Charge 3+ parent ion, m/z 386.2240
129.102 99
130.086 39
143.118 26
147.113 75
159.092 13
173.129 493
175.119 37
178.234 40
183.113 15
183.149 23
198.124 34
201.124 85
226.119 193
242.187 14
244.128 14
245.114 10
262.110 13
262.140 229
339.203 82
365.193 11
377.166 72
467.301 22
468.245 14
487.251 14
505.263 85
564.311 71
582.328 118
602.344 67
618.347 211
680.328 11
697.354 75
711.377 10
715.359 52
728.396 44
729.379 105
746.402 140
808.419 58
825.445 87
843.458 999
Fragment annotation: 147.113 [y1], 262.140 [y2], 377.166 [y3], 505.263 [y4], 618.347 [y5], 746.402 [y6], 843.458 [y7], 201.124 [b2], 129.102 [y1-18], 130.086 [y1-17], 244.128 [y2-18], 245.114 [y2-17], 487.251 [y4-18], 728.396 [y6-18], 729.379 [y6-17], 365.193 [y6-17^2+], 825.445 [y7-18], 183.113 [b2-18], 173.129 [a2], 198.124 [int(PQ-28)], 226.119 [int(PQ)], 242.187 [int(LK)], 339.203 [int(LPQ)], 467.301 [int(PQLK)], 582.328 [int(PQLKD)], 697.354 [int(PQLKDD)]
Candidate sequences:
1. LSLPQLKDDK (almost certain, 99%)
Molecular formula: C51H89N13O17 | Calculated mass: 1155.6499 Da | Matched intensity: 89% | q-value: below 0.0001 | From protein: 26S proteasome non-ATPase regulatory subunit 6 (LOC113493521, A0A7E5VGH0) | Location: 22-31 | Species: Trichoplusia ni | Precursor neutral mass: 1155.650 Da | Stretches of unproven order: L1-S2

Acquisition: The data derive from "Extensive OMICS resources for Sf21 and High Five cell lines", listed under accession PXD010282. Species listed for the study: Spodoptera frugiperda and Trichoplusia ni. Sample conditions: strain: High Five; material: cells; extract: tryptic peptides, high pH reversed-phase prefractionated; method: MaxQuant Andromeda peak list, HCD FTMS. enzyme=trypsin. Where isotope peaks gave a fragment's charge, it was converted to its singly charged m/z.